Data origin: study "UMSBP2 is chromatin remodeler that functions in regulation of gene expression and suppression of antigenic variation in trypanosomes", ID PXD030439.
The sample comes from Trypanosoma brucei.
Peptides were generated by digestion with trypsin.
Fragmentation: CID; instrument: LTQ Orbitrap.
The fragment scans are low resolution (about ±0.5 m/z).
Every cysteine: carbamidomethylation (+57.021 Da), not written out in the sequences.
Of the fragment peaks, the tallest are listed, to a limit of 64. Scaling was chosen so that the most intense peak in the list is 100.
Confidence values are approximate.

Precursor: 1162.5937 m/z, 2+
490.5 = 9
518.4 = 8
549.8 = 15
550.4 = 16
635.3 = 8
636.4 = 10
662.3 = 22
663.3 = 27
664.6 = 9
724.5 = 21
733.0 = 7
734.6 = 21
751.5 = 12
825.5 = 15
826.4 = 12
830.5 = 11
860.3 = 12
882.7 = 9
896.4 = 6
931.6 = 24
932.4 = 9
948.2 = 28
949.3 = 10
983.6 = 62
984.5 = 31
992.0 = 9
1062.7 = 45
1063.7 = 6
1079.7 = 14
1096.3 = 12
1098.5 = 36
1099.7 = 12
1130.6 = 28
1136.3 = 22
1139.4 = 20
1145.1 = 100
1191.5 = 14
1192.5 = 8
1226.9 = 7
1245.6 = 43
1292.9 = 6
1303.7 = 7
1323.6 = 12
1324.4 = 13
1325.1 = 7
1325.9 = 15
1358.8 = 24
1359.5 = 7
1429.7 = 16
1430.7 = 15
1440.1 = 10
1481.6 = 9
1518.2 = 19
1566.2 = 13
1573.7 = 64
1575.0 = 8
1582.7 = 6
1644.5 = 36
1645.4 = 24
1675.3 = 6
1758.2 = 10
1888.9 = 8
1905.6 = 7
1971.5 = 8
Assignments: 490.5: y4; 550.4: b5-17; 662.3: b6-18; 663.3: b6-17; 724.5: y6; 734.6: b7-17; 751.5: b7; 825.5: y7; 896.4: y8; 948.2: y18^2; 983.6: y9; 984.5: y9 M+1; 992.0: y19^2; 1062.7: b11-17; 1063.7: b11-17 M+1; 1079.7: b11; 1098.5: y10; 1226.9: b12; 1245.6: y11; 1323.6: b13-18; 1358.8: y12; 1429.7: y13; 1430.7: y13 M+1; 1481.6: b15-18; 1573.7: y15; 1582.7: b16-18; 1644.5: y16; 1645.4: y16 M+1; 1888.9: b19-17
Sequences that fit:
- QTISHLAGSALFDSATSFAMIR [confident]
Molecular formula: C102H162N28O32S | Calculated mass: 2323.1631 Da | Precursor error: +4.2 ppm | Taxon: Trypanosoma brucei | Observed mass: 2323.173 Da | Stretches of unproven order: Q1-I3, H5-L6, G8-S9, S17-F18, A19-R22